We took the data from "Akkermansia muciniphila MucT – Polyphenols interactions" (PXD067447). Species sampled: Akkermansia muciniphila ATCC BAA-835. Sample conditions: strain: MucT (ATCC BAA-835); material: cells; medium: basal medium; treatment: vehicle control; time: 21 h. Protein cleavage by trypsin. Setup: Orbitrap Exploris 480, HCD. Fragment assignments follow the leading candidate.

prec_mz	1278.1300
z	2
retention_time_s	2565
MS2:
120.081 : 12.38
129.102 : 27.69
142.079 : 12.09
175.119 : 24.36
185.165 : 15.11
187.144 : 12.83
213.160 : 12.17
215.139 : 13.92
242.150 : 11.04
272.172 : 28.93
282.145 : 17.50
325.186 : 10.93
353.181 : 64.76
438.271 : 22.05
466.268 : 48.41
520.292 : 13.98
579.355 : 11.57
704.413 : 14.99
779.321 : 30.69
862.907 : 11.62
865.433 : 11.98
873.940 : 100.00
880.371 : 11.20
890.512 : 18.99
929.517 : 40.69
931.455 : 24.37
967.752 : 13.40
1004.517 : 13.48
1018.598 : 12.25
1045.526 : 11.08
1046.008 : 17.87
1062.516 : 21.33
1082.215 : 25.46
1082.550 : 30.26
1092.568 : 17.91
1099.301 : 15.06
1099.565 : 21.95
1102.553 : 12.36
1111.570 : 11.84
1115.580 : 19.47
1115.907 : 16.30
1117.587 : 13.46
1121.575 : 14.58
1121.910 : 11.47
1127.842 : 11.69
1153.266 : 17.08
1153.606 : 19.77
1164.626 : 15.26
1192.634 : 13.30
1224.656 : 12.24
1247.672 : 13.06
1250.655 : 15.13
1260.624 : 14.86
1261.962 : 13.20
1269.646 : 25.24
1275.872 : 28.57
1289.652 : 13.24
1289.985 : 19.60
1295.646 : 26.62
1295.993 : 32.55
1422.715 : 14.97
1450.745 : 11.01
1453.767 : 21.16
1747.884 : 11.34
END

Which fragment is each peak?
y1+ +R 175.12, y4+ +TML 520.29, y6+ +AL 704.41, y8+ +SV 890.51, y9+ +K 1018.60, y11+ +ND 1247.67, y16++ 873.94, y17++ +D 931.46, b3+ +[-17.0265]-QVA 282.15, b4+ +A 353.18, b5+ +I 466.27, b6+ +L 579.36, y16-NH3++ 865.43, a4+ 325.19, a5+ 438.27, int VAA 242.15

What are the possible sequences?
1. [-17.0265]-QVAAILDDPEASDNDKSVALTMLR 0.90

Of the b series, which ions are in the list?
b3, b4, b5 and b6.